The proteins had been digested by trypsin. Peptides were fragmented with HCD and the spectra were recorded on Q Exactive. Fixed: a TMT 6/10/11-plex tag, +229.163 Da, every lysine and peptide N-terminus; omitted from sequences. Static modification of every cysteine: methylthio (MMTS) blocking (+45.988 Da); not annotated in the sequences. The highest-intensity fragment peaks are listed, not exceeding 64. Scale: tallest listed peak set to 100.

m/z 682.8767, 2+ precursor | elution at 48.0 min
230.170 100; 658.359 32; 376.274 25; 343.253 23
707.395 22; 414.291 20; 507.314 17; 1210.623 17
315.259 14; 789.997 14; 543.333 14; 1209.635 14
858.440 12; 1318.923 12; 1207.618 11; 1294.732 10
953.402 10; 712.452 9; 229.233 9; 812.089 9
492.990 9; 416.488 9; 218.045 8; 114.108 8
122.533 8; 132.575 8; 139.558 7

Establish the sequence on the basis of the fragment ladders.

The precursor m/z of 682.8767 at charge 2+ translates to a neutral mass of 1363.739 Da.

y ladder as read from the C-terminus, with water plus a proton (19.018) as the base:
y1 376.274: +357.256 = K(+229.16)
y2 507.314: +131.040 = M
y4 707.395: +200.081 = a mass that would fit A + E
Difference between MH+ and the last y ion: 657.35 = a stretch of undetermined residues

The b ladder begins at 1.007 (a proton) and is read from the N-terminus:
b1 343.253: +342.246 = L/I with the terminal +229.16
b2 414.291: +71.038 = A
b3 543.333: +129.042 = E
b4 658.359: +115.026 = D
b6 858.440: +200.081 = a mass that would fit A + E
From the last b ion to the whole peptide (MH+ - H2O): 488.30 = a mass that would fit K(+229.16) + M

Combined: LAED<200.081>MK. These steps give only the mass of each gap. Mass does not tell L from I, so L stands for either.

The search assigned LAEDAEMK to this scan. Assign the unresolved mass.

AE weighs 200.080, for the gap of 200.081.
The peptide's calculated mass is 1363.742 Da.

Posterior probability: 0.99
Annotation: 376.274 y1, 507.314 y2, 707.395 y4, 343.253 b1, 414.291 b2, 543.333 b3, 658.359 b4, 858.440 b6, 315.259 a1, 230.170 cleaved tag